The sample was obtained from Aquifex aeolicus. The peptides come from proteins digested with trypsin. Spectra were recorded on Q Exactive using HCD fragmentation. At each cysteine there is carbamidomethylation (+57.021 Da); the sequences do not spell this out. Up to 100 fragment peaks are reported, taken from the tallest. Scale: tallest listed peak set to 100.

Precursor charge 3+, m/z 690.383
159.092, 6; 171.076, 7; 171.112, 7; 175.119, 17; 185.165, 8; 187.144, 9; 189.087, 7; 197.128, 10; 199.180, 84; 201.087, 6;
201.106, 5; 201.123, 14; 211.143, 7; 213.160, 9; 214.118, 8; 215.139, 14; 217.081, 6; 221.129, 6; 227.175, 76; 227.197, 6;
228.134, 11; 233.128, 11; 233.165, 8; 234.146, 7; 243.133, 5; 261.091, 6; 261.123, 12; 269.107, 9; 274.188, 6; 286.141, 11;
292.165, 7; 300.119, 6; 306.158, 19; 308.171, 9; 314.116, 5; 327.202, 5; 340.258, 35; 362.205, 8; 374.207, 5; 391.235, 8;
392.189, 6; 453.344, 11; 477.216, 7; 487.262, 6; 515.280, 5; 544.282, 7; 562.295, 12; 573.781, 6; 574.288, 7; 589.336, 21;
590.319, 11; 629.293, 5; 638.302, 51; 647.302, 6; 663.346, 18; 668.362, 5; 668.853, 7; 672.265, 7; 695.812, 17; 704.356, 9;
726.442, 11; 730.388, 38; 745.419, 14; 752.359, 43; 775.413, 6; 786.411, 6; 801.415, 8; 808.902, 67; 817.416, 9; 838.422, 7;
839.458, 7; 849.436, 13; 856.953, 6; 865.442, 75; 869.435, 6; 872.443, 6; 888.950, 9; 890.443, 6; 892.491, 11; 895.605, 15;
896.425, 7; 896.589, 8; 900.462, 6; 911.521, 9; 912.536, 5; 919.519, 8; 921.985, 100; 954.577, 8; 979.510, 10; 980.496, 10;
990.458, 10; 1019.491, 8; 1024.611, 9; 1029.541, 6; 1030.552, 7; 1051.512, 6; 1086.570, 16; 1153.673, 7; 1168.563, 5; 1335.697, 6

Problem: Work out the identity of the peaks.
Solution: y1 175.119, y2 306.158, y8 990.458, y9++ 573.781, y10++ 638.302, y11++ 695.812, y12++ 752.359, y13++ 808.902, y14++ 865.442, y15++ 921.985, b2 227.175, b3 340.258, b4 453.344, y10-H2O++ 629.293, a2 199.180, int VT 201.123, int EM 261.091, y9++ iso1 574.288

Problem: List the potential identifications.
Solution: LIILLIDERPEEVTEMR (99%)

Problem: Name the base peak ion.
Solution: Identity of m/z 921.985: y15++ - the last 15 residues (ILLIDERPEEVTEMR), charge 2+.

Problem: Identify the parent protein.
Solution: Transcription termination factor Rho (rho, O67031), residues 220 to 236.

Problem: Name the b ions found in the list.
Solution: b2, b3 and b4.

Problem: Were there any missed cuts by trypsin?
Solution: There are none.